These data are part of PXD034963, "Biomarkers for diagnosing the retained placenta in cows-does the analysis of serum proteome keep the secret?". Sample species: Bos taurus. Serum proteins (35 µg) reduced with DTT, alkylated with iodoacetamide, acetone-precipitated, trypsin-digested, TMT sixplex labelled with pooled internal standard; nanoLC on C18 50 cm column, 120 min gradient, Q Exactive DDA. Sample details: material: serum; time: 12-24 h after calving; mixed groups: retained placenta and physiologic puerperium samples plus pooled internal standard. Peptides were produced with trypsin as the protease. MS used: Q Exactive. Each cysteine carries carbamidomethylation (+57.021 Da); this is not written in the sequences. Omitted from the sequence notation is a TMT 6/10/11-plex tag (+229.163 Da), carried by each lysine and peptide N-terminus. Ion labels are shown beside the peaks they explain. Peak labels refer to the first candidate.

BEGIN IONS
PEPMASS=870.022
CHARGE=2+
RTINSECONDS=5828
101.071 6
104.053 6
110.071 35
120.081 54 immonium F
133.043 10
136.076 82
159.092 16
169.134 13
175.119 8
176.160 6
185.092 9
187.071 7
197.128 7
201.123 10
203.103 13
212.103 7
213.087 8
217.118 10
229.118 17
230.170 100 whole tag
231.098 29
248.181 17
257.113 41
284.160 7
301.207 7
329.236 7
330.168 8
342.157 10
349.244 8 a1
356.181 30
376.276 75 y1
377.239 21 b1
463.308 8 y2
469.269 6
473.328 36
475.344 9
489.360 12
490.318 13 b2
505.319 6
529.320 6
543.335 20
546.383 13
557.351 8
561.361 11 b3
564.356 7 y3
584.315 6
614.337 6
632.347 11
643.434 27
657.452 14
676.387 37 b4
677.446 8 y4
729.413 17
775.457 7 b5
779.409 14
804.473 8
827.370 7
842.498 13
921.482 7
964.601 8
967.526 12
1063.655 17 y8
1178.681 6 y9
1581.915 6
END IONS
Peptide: FLAN[+0.9840]VSTVLTSK, probability 0.99
Chemical formula: C74[13C]8H137N15[15N]2O23
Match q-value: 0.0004
Observed mass: 1738.029 Da
Order not fixed by the main ion series: S6-V8